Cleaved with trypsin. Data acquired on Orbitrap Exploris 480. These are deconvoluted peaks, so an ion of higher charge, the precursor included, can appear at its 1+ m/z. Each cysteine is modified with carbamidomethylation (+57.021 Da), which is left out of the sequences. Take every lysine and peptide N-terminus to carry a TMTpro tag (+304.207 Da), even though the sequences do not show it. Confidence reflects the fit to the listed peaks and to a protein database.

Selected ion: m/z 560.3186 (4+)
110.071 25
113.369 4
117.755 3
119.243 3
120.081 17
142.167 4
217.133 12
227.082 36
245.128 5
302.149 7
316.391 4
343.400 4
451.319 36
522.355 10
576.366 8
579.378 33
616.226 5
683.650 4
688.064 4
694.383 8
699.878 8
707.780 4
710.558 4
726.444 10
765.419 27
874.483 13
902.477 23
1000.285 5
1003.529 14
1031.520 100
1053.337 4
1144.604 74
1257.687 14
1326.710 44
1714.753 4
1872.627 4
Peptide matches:
#1 GAGGFAHELLSAPFGAK (99%)
Calculated monoisotopic mass: 2237.2454 Da; Bonds covered: 10 of 16; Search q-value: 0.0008; Precursor neutral mass: 2237.245 Da
Assigned peaks: 451.319 -> y(1), 522.355 -> y(2), 579.378 -> y(3), 726.444 -> y(4), 694.383 -> b(5), 765.419 -> b(6), 902.477 -> b(7), 1031.520 -> b(8), 1144.604 -> b(9), 1257.687 -> b(10), 1326.710 -> b(11)-H2O, 874.483 -> a(7), 1003.529 -> a(8), 217.133 -> int. PF-CO, 245.128 -> int. PF, 302.149 -> int. PFG, 110.071 -> H immonium, 120.081 -> F immonium